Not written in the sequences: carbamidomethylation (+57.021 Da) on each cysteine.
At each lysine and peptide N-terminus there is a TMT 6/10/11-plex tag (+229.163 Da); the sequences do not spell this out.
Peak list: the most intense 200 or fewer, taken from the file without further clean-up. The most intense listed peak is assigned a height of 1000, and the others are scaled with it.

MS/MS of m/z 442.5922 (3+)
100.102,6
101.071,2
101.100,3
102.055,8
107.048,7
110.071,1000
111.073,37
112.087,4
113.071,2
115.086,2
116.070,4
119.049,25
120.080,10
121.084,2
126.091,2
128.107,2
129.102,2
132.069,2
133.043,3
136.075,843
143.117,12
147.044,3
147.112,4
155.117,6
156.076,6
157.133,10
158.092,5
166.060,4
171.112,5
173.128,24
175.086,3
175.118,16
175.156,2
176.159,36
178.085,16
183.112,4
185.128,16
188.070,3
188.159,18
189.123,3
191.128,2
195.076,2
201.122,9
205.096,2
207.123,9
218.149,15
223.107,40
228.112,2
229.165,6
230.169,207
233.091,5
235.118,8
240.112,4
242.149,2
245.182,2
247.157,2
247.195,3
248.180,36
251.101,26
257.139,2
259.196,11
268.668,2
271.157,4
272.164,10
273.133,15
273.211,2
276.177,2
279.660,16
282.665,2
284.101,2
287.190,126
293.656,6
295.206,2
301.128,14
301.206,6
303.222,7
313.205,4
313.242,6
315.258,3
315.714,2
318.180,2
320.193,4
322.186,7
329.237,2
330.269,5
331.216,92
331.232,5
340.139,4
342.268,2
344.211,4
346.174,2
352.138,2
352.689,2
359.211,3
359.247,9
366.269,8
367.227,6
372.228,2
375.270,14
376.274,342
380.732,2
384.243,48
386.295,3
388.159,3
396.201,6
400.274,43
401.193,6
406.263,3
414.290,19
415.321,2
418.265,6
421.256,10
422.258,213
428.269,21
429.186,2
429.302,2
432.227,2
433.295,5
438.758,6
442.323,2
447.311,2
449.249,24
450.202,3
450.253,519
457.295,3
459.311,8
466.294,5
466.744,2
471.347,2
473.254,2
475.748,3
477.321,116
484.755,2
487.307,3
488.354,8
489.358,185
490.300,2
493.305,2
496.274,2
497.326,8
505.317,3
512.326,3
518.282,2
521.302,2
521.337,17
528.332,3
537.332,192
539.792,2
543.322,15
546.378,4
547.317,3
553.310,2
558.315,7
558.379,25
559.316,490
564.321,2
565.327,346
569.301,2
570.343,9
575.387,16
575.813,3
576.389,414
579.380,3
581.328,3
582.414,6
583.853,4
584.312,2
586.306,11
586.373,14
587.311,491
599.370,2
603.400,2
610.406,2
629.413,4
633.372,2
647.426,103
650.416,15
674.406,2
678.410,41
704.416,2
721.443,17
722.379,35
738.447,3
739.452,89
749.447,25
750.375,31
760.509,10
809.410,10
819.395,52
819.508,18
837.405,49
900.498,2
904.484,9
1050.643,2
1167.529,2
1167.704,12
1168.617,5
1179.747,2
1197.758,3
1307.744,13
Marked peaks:
376.274  y1+
489.358  y2+
245.182  y2++
576.389  y3+
739.452  y4+
247.157  y4+++
438.758  y5++
287.190  b1+
450.253  b2+
587.311  b3+
750.375  b4+
837.405  b5+
475.748  b6++
359.247  y1-NH3+
471.347  y2-H2O+
558.379  y3-H2O+
721.443  y4-H2O+
569.301  b3-H2O+
819.395  b5-H2O+
466.744  b6-H2O++
259.196  a1+
422.258  a2+
559.316  a3+
722.379  a4+
809.410  a5+
173.128  internal-SL-CO
183.112  internal-SL-H2O
201.122  internal-SL
223.107  internal-YS-CO
233.091  internal-YS-H2O
251.101  internal-YS
273.133  internal-YH-CO
301.128  internal-YH
388.159  internal-HYS
110.071  imm H
136.075  imm Y
230.169  intact tag
111.073  imm H M+1
Rank 1: GYHYSLK, confident
Formula: C57[13C]8H98N12[15N]2O15 | Calculated mass: 1324.7545 Da | Precursor error: +0.2 ppm | Share of listed intensity explained: 74% | Order taken from the database: none

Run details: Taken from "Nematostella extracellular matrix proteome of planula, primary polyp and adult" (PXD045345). The sample material stems from Nematostella vectensis. Recorded for this sample: material: decellularized mesoglea (extracellular matrix). Peptides were produced with trypsin as the protease. These spectra were measured on Q Exactive.